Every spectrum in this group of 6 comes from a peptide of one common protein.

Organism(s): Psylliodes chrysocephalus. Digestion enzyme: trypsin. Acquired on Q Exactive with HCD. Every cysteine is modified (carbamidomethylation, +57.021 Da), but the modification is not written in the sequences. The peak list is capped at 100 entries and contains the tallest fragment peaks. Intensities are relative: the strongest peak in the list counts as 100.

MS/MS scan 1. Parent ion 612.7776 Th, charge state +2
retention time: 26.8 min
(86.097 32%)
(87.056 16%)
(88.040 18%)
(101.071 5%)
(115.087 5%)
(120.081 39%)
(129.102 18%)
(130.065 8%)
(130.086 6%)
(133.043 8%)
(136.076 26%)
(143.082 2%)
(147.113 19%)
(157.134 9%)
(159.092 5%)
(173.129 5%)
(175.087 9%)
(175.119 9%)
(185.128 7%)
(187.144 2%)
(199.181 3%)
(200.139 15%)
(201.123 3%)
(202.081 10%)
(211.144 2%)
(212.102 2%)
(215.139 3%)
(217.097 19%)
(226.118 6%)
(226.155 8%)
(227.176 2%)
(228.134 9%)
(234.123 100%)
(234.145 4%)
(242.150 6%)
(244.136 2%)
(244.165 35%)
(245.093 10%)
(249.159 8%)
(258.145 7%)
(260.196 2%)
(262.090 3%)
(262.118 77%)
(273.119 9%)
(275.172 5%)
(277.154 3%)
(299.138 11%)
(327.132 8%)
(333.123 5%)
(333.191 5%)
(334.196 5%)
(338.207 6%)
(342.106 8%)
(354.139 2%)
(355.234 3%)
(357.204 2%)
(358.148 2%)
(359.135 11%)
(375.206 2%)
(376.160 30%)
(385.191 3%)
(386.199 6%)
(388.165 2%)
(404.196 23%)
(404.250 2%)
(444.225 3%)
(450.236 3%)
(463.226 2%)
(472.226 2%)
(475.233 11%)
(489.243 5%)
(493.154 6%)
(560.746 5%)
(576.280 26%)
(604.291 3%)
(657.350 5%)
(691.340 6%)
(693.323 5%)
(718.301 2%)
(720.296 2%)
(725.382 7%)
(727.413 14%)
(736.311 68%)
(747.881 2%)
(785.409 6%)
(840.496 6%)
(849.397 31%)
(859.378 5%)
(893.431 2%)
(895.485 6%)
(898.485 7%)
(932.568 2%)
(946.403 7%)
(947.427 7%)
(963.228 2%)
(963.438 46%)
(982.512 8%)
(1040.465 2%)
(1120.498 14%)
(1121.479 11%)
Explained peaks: 147.113: y1 +K; 244.165: y2 +P; 404.196: y3 +C; 475.233: y4 +A; 576.280: y5 +T; 736.311: y6 +C; 849.397: y7 +I; 963.438: y8 +N; 262.118: b2 +NF; 376.160: b3 +N; 489.243: b4 +I; 129.102: y1-H2O; 130.086: y1-NH3; 226.155: y2-H2O; 718.301: y6-H2O; 946.403: y8-NH3; 245.093: b2-NH3; 358.148: b3-H2O; 359.135: b3-NH3; 87.056: a1; 234.123: a2; 200.139: NI-CO internal; 228.134: NI internal; 333.123: CTA internal; 388.165: NIC internal; 493.154: CTAC internal; 86.097: L/I immonium; 120.081: F immonium; 133.043: C(cam) immonium
Leading candidate: NFNICTACPK (confident)

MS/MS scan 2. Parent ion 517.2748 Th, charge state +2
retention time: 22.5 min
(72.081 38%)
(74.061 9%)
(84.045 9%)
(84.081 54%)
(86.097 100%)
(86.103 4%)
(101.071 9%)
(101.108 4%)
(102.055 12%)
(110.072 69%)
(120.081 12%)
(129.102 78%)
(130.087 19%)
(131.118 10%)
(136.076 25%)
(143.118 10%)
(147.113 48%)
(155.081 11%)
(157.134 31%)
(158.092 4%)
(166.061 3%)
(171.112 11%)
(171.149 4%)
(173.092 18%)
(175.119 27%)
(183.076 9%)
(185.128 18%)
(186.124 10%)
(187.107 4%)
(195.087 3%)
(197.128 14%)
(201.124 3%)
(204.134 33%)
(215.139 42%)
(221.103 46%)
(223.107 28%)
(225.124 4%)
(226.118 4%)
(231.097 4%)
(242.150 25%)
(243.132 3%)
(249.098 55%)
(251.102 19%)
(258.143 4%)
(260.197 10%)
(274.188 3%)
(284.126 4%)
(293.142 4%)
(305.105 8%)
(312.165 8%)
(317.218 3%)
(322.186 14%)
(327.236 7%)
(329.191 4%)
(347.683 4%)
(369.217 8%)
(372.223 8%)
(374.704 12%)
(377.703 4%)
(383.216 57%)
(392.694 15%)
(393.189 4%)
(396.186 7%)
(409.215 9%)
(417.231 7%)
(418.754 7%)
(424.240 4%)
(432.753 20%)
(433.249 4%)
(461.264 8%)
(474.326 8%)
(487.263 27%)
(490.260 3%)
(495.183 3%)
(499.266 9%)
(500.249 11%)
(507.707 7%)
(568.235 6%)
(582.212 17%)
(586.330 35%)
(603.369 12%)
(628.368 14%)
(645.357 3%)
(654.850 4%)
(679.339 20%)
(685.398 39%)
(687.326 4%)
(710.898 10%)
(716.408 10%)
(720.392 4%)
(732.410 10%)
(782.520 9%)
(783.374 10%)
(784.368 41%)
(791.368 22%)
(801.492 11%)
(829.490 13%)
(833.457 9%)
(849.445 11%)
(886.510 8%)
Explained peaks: 147.113: y1 +K; 260.197: y2 +I; 474.326: y4 +TL; 603.369: y5 +E; 732.410: y6 +E; 833.457: y7 +T; 417.231: y7 2+; 129.102: y1-H2O; 130.087: y1-NH3; 183.076: b2-H2O; 284.126: b3-H2O; 102.055: a1; 173.092: a2; 74.061: T immonium; 84.045: E-H2O immonium; 84.081: K-NH3 immonium; 86.097: L/I immonium; 101.108: K immonium
Leading candidate: EATEETLIK (confident)
Likely interfering peptide: KLETGVHVVVGTPGR, charge 3, m/z 516.97; its peaks: 175.119: y1; 329.191: y3; 487.263: y5; 586.330: y6; 628.368: b6; 685.398: y7

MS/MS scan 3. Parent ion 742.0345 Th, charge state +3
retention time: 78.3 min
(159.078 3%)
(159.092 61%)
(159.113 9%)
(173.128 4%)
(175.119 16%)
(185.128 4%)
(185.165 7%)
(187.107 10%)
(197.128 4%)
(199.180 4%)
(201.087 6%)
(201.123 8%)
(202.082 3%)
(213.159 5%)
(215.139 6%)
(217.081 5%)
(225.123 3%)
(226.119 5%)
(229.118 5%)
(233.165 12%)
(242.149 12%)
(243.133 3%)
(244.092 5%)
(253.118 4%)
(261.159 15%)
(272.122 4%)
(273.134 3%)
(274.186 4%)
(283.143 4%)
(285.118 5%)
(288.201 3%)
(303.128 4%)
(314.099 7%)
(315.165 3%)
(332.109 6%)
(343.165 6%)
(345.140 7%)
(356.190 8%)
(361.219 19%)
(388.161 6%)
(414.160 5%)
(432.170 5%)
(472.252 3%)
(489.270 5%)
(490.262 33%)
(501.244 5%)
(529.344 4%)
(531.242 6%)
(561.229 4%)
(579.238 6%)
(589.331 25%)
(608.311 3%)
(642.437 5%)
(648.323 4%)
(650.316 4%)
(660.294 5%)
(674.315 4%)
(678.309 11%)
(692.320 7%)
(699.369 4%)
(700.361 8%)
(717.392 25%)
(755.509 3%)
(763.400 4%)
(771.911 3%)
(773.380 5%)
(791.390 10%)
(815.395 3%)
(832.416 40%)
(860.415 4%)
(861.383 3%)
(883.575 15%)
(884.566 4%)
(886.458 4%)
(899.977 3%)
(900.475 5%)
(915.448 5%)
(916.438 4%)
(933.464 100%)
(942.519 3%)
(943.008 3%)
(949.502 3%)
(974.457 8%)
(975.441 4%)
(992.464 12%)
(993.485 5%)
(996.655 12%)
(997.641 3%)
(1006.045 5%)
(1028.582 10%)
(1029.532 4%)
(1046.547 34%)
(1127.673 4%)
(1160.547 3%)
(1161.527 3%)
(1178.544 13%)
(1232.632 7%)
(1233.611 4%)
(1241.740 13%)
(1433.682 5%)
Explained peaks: 175.119: y1 +R; 274.186: y2 +V; 361.219: y3 +S; 490.262: y4 +E; 589.331: y5 +V; 717.392: y6 +Q; 832.416: y7 +D; 933.464: y8 +T; 1046.547: y9 +L; 1232.632: y10 +W; 187.107: b2 +VS; 531.242: b6; 678.309: b7 +F; 791.390: b8 +I; 992.464: b10 +SN; 1178.544: b11 +W; 472.252: y4-H2O; 699.369: y6-H2O; 700.361: y6-NH3; 815.395: y7-NH3; 915.448: y8-H2O; 916.438: y8-NH3; 1029.532: y9-NH3; 608.311: y10-NH3 2+; 226.119: b3-H2O; 660.294: b7-H2O; 773.380: b8-H2O; 860.415: b9-H2O; 974.457: b10-H2O; 975.441: b10-NH3; 1160.547: b11-H2O; 1161.527: b11-NH3; 159.113: a2; 650.316: a7; 763.400: a8; 159.078: SA internal; 173.128: IS-CO internal; 197.128: LT-H2O internal; 201.087: AE internal; 201.123: IS internal; 202.082: SN internal; 215.139: LT internal; 217.081: TD internal; 229.118: VE internal; 233.165: FI-CO internal; 244.092: DQ internal; 261.159: FI internal; 303.128: SGSA internal; 315.165: ISN internal; 345.140: TDQ internal; 388.161: SNW internal; 501.244: ISNW internal; 159.092: W immonium
Leading candidate: VSGSAEFISNWLTDQVESVR (confident)

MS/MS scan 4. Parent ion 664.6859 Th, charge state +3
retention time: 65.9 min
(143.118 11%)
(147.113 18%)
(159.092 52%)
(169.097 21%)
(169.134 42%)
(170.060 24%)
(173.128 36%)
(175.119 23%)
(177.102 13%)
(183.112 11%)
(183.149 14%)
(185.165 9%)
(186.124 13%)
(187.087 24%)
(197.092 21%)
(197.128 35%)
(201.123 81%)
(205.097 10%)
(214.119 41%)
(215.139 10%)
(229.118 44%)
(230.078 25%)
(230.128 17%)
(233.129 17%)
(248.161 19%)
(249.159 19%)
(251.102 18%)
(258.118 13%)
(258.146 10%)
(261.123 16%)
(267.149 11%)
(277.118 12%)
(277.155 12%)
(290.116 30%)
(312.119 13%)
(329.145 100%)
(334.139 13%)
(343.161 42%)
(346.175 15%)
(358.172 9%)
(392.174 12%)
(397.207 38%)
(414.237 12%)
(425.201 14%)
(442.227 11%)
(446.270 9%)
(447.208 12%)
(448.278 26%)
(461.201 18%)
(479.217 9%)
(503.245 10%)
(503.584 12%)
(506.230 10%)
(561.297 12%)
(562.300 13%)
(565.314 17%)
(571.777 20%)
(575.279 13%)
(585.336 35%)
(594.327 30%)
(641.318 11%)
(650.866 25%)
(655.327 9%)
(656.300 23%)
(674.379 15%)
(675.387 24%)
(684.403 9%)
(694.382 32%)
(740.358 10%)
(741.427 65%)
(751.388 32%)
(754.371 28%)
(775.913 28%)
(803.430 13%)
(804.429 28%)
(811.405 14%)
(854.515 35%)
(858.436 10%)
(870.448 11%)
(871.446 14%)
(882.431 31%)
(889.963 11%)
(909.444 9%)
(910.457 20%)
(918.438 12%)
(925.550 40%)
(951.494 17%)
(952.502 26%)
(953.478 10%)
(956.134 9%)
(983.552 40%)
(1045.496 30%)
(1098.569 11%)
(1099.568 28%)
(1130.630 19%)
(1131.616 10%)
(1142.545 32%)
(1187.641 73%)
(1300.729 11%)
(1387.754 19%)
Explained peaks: 147.113: y1 +K; 248.161: y2 +T; 448.278: y4 +SI; 585.336: y5 +H; 684.403: y6 +V; 741.427: y7 +G; 854.515: y8 +I; 983.552: y9 +E; 1130.630: y10 +F; 1187.641: y11 +G; 594.327: y11 2+; 1300.729: y12 +I; 650.866: y12 2+; 1387.754: y13 +S; 694.382: y13 2+; 775.913: y14 2+ +Y; 889.963: y16 2+ +DL; 214.119: b2 +VN; 329.145: b3 +D; 442.227: b4 +L; 197.092: b2-NH3; 312.119: b3-NH3; 425.201: b4-NH3; 186.124: a2; 414.237: a4; 258.146: SIG internal; 334.139: GFE internal; 343.161: NDL internal; 479.217: DLYS internal
Leading candidate: VNDLYSIGFEIGVHSITK (confident)

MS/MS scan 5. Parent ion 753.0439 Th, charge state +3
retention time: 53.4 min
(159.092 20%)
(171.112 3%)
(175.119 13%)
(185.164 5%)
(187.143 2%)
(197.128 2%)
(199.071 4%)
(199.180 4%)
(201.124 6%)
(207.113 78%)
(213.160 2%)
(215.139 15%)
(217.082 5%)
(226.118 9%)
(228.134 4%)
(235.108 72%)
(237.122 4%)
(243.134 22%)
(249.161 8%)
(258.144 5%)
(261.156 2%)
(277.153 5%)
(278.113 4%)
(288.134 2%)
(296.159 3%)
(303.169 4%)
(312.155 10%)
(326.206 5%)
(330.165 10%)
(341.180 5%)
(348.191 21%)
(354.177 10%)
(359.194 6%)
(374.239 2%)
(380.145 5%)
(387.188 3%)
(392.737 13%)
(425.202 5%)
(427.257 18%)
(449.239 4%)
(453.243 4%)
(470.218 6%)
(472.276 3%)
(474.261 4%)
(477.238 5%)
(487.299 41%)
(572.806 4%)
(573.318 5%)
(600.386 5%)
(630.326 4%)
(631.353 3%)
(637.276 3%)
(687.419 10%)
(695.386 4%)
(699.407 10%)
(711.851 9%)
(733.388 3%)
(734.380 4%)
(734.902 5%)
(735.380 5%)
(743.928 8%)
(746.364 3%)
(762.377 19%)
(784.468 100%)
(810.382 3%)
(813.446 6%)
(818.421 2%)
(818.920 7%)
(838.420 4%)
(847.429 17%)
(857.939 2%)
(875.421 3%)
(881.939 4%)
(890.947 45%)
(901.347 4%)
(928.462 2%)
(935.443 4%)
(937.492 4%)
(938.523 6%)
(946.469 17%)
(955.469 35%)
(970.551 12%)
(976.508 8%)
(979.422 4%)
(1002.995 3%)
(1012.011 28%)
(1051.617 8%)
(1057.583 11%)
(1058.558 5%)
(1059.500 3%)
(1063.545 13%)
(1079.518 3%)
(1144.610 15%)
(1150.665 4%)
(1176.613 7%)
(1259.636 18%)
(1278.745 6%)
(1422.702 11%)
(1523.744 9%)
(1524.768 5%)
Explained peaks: 175.119: y1 +R; 487.299: y4 +PSK; 600.386: y5 +L; 687.419: y6 +S; 784.468: y7 +P; 392.737: y7 2+; 970.551: y8 +W; 1057.583: y9 +S; 1144.610: y10 +S; 572.806: y10 2+; 1259.636: y11 +D; 630.326: y11 2+; 1422.702: y12 +Y; 711.851: y12 2+; 1523.744: y13 +T; 762.377: y13 2+; 818.920: y14 2+ +L; 847.429: y15 2+ +G; 890.947: y16 2+ +S; 955.469: y17 2+ +E; 1012.011: y18 2+ +L; 235.108: b2 +AY; 348.191: b3 +L; 477.238: b4 +E; 838.420: y15-H2O 2+; 881.939: y16-H2O 2+; 946.469: y17-H2O 2+; 1002.995: y18-H2O 2+; 207.113: a2; 449.239: a4; 171.112: GL internal; 187.143: LT-CO internal; 197.128: LT-H2O internal; 199.071: ES-H2O internal; 201.124: SL internal; 215.139: LT internal; 217.082: ES internal; 243.134: LE internal; 249.161: YL-CO internal; 258.144: SGL internal; 277.153: YL internal; 312.155: LES-H2O internal; 330.165: LES internal; 359.194: SGLT internal; 380.145: TYD internal; 387.188: LESG internal; 159.092: W immonium
Leading candidate: AYLESGLTYDSSWPSLPSKR (confident)

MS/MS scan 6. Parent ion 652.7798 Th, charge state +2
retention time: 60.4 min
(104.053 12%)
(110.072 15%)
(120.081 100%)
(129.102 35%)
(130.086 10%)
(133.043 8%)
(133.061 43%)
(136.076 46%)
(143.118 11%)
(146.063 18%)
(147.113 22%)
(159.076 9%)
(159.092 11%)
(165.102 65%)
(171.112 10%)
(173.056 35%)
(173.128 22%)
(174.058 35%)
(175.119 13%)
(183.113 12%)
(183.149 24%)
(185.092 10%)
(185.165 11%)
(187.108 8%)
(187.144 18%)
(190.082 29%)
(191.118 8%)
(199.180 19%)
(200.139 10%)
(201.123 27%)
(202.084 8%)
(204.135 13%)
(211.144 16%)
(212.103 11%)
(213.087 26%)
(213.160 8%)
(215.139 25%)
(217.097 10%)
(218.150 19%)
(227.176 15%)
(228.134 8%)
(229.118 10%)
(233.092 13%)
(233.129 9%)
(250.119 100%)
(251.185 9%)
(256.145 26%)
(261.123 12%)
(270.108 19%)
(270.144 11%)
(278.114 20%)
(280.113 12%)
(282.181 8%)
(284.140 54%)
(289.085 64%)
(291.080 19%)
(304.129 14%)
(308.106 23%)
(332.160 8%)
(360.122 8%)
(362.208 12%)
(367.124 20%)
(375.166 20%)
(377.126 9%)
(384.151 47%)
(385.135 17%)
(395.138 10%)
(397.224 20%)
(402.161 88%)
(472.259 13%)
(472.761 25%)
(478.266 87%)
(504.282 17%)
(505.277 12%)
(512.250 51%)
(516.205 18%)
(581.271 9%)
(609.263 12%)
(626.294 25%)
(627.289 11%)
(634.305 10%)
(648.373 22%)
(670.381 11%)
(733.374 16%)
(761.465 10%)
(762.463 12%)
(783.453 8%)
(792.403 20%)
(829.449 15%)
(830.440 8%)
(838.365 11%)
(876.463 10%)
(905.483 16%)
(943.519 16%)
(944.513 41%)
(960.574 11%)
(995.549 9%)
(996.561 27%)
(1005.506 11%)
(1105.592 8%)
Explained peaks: 133.061: y1 +N; 190.082: y2 +G; 402.161: y4 +PD; 516.205: y5 +N; 278.114: b2 +NY; 375.166: b3 +P; 173.056: y2-NH3; 384.151: y4-H2O; 385.135: y4-NH3; 250.119: a2; 270.108: PDG internal; 397.224: PWL internal; 512.250: PWLD internal; 626.294: PWLDN internal; 136.076: Y immonium; 159.092: W immonium
Leading candidate: NYPWLDNPDGN (confident)

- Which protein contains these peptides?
  NodB homology domain-containing protein (PSYICH_LOCUS74, A0A9P0CCV0).

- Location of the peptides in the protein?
  VNDLYSIGFEIGVHSITK (103-120), EATEETLIK (129-137), AYLESGLTYDSSWPSLPSKR (175-194), VSGSAEFISNWLTDQVESVR (246-265), NFNICTACPK (352-361), NYPWLDNPDGN (362-372).

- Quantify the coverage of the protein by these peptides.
  88 out of 372 residues (24%).